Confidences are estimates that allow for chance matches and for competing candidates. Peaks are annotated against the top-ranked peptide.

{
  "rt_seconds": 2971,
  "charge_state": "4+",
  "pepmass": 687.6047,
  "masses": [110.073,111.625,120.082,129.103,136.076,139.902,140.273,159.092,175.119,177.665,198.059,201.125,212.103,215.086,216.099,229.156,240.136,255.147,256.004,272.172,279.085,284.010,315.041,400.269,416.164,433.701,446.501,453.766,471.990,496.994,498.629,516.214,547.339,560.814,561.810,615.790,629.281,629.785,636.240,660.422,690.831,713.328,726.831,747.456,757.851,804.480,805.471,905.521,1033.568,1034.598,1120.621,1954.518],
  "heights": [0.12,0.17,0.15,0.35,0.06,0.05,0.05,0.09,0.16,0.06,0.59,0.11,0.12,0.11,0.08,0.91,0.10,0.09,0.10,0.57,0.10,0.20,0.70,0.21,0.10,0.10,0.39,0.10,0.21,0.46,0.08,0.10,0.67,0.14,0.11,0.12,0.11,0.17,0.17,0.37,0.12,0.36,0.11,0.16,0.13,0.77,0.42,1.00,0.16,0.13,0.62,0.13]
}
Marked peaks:
y1 175.119
y2 272.172
y3 400.269
y4 547.339
y5 660.422
y6 747.456
y7 804.480
y8 905.521
y10 1120.621
y10^2 560.814
b2 279.085
b11^2 629.281
b14^2 757.851
y2-17 255.147
b2-64 215.086
b13-18^2 713.328
int(LS) 201.125
int(SQ) 216.099
imm(H) 110.073
imm(F) 120.082
imm(W) 159.092
Candidate: M[Oxidation]MKNDWHGGAIVSALSQTGSLFKPR
Match probability: 0.55
Runners-up: MM[Oxidation]KNDWHGGAIVSALSQTGSLFKPR - 0.40
From protein: Small ribosomal subunit protein mS29 (DAP3, P51398) | Precursor neutral mass: 2746.390 Da

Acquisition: Material from Homo sapiens was analysed. The proteins were cleaved with trypsin. How were the ions fragmented? By HCD.